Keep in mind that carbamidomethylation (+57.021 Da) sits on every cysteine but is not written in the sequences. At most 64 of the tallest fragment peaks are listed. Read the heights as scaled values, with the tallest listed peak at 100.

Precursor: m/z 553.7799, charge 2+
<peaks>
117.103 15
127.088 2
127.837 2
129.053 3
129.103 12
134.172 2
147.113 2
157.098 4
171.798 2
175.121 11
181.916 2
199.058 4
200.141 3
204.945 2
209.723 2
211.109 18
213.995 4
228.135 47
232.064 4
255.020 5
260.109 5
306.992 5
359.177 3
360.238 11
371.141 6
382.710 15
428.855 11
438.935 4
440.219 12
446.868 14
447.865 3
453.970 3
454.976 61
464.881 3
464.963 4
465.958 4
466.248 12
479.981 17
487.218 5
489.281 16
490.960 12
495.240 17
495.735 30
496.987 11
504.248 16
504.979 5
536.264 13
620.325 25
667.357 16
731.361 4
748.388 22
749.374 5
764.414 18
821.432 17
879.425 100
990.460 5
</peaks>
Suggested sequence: VQMQMEGKR
Confidence in the match: 0.99
Bond coverage: 7 of 8
Protein's organism: Homo sapiens
Peak assignments: 175.121 -> y1+, 200.141 -> a2+, 211.109 -> b2-NH3+, 228.135 -> b2+, 260.109 -> int(QM), 359.177 -> b3+, 360.238 -> y3+, 440.219 -> y7++, 489.281 -> y4+, 495.240 -> y8-H2O++, 495.735 -> y8-NH3++, 504.248 -> y8++, 620.325 -> y5+, 731.361 -> y6-NH3+, 748.388 -> y6+, 879.425 -> y7+, 990.460 -> y8-NH3+

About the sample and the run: Sample origin: Homo sapiens. Proteolysis: trypsin. Acquired with HCD fragmentation.